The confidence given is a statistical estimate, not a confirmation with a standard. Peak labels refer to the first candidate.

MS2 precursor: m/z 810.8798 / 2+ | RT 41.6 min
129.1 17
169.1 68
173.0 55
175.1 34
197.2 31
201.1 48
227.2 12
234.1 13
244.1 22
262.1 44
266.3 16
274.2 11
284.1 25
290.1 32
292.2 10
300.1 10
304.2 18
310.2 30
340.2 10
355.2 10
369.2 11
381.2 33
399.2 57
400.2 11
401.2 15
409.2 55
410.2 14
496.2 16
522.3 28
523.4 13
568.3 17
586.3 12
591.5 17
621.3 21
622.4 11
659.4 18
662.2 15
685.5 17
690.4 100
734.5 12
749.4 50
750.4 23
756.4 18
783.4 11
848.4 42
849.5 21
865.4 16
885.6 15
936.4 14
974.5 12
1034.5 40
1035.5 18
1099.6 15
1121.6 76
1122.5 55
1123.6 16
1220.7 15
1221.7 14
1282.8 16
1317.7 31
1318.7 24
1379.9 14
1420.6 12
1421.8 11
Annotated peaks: 173.0 is a2, 175.1 is y1, 201.1 is b2, 290.1 is y2, 304.2 is b3, 401.2 is b4, 659.4 is y11++, 662.2 is y5, 749.4 is y6, 750.4 is y6 M+1, 848.4 is y7, 849.5 is y7 M+1, 1034.5 is y8, 1035.5 is y8 M+1, 1121.6 is y9, 1122.5 is y9 M+1, 1220.7 is y10, 1221.7 is y10 M+1, 1317.7 is y11, 1318.7 is y11 M+1, 1420.6 is y12, 1421.8 is y12 M+1
Possible peptides:
- SLCPVSWVSAWDDR (99%)
Calculated mass: 1619.7402 Da; Bonds covered: 10 of 13; Protein's organism: Mus musculus; Precursor neutral mass: 1619.745 Da; Order not shown by the fragments: S1-L2, A10-D12

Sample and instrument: Organism of origin: Mus musculus. Conditions of this sample: strain: C57BL/6J; material: sciatic nerve myelin fraction (pooled nerves); extract: myelin isolated by sucrose gradient ultracentrifugation. Digestion of the proteins employed trypsin. Precursors were fragmented using HCD; instrument: Orbitrap Fusion Lumos. Low-resolution MS/MS; allow 0.5 m/z on fragment masses.